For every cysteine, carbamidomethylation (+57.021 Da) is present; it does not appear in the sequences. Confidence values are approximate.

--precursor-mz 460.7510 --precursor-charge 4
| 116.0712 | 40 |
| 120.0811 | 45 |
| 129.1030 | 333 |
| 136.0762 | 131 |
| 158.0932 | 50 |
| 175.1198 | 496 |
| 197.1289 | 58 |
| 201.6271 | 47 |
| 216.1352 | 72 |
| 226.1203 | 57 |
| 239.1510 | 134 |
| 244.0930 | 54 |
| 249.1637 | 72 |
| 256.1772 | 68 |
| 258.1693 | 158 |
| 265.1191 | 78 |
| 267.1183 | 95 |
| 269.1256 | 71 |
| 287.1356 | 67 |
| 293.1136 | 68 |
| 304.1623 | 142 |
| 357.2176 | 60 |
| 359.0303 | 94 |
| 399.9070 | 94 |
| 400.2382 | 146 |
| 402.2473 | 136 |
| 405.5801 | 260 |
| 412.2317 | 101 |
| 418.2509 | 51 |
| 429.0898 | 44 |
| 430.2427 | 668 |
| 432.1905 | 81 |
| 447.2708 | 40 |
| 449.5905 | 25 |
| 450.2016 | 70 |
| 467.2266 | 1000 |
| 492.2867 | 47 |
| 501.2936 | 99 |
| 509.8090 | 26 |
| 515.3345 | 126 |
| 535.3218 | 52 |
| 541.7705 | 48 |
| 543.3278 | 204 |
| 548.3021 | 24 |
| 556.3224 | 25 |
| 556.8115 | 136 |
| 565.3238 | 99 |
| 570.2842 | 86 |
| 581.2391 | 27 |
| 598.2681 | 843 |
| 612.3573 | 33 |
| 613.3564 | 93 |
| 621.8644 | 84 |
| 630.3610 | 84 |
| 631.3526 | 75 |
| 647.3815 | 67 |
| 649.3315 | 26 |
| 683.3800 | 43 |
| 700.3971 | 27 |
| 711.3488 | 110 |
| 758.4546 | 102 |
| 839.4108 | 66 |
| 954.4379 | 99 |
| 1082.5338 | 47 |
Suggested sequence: VRSSISKKDQIMYER
Probability correct: 0.99
Also possible: none found
Molecular formula: C78H134N24O25S
Calculated mass: 1838.9673 Da
Precursor mass error: +4.1 ppm
Intensity explained: 72%
Bonds covered: 12 of 14
Protein: Nuclear valosin-containing protein-like (NVL, O15381)
Position in protein: 835-849
Taxon: Homo sapiens
Order not fixed by the main ion series: V1-R2
Marked peaks:
- b2-NH3^2+, 120.0811
- immonium Y, 136.0762
- y1-NH3, 158.0932
- y1, 175.1198
- int. SK, 216.1352
- b2-NH3, 239.1510
- int. DQ, 244.0930
- b2, 256.1772
- int. YE-CO, 265.1191
- y2-NH3, 287.1356
- int. YE, 293.1136
- y2, 304.1623
- a4, 402.2473
- b4-H2O, 412.2317
- b4, 430.2427
- y3-NH3, 450.2016
- y3, 467.2266
- b9-H2O^2+, 492.2867
- b9^2+, 501.2936
- a5, 515.3345
- y8^2+, 541.7705
- b5, 543.3278
- b10-H2O^2+, 556.3224
- b10-NH3^2+, 556.8115
- b10^2+, 565.3238
- y4-NH3, 581.2391
- y4, 598.2681
- b11-NH3^2+, 613.3564
- b11^2+, 621.8644
- b6, 630.3610
- y10^2+, 649.3315
- y5, 711.3488
- b7, 758.4546
- y6, 839.4108
- y7, 954.4379
- y8, 1082.5338

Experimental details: Organism of origin: Homo sapiens. The peptides result from digestion with trypsin. The technique used to fragment the peptides was HCD.